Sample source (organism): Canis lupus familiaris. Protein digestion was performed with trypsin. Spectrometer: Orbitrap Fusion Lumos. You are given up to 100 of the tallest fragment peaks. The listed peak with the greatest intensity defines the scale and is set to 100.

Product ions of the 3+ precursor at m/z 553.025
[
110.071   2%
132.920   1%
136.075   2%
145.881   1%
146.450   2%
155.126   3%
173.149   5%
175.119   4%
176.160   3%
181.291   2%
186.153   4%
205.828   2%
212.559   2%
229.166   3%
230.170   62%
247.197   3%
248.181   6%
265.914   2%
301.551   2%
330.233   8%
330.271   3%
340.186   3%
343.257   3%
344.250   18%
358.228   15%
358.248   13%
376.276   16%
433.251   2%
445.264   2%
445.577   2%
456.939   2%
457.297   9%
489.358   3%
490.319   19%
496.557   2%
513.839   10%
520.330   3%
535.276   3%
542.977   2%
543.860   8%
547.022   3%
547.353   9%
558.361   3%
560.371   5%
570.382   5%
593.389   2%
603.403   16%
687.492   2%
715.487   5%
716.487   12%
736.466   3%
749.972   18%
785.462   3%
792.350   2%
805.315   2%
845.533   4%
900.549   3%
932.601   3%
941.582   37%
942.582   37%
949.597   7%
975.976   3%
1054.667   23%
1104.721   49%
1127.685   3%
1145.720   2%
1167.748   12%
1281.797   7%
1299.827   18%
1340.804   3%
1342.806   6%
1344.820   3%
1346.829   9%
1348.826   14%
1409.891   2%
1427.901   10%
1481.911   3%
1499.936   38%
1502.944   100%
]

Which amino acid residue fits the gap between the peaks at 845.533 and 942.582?
Observed difference: 97.049. Matching residue: proline (P). Residue mass: 97.053.

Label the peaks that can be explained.
376.276 [y1 +K(tmt)]; 490.319 [y2 +N]; 603.403 [y3 +L]; 716.487 [y4 +L]; 845.533 [y5 +E]; 942.582 [y6 +P]; 358.228 [b1 +(tmt)-Q]; 715.487 [b2 +K(tmt)]; 358.248 [b2++]; 941.582 [b4 +PE]; 1054.667 [b5 +L]; 1167.748 [b6 +L]; 1281.797 [b7 +N]; 330.233 [a1]; 687.492 [a2]; 547.022 [parent-H2O+++]; 547.353 [parent-NH3+++]; 340.186 [internal PEL]; 230.170 [intact tag]

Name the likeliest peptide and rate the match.
(tmt)-QK(tmt)PELLNK(tmt) (secure, 99%)